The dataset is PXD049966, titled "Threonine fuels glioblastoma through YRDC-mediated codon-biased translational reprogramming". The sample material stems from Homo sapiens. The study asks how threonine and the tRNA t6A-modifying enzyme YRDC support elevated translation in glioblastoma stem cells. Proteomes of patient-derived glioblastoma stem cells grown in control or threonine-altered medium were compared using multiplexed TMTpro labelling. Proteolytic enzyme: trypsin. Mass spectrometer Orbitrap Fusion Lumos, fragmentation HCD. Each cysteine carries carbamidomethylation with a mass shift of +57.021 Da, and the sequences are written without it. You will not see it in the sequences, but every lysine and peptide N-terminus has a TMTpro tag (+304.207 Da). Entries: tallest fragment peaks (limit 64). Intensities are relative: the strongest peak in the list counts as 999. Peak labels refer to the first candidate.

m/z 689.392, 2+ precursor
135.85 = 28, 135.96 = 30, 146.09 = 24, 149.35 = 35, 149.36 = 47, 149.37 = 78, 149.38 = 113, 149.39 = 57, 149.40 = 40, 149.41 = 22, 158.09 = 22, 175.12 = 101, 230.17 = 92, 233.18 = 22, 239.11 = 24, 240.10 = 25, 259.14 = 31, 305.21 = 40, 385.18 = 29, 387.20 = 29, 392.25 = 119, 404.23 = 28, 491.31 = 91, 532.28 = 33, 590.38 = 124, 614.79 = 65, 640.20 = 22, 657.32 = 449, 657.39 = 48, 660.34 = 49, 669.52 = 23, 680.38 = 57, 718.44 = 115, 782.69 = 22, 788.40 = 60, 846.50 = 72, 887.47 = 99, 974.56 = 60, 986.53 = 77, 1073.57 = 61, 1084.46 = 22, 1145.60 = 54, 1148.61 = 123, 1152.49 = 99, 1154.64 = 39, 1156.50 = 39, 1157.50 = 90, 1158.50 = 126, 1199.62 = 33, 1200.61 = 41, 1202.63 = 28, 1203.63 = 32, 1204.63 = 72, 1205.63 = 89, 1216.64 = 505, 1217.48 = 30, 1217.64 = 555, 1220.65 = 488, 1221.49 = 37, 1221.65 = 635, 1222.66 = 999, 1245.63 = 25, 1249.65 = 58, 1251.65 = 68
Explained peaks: 175.12 is y1 | 404.23 is y3 | 532.28 is y4 | 660.34 is y5 | 788.40 is y6 | 887.47 is y7 | 986.53 is y8 | 392.25 is b1 | 491.31 is b2 | 590.38 is b3 | 718.44 is b4 | 846.50 is b5 | 974.56 is b6 | 158.09 is y1-NH3 | 259.14 is y2-NH3 | 387.20 is y3-NH3 | 680.38 is precursor-H2O^2+ | 305.21 is intact tag
Matches:
1. SVVQQQQTR (prob. 99%)
Modified residues: only the fixed ones; Elemental formula: C51[13C]7H101N17[15N]2O19; Share of listed intensity explained: 18%; Residues the ladder does not order: Q7-T8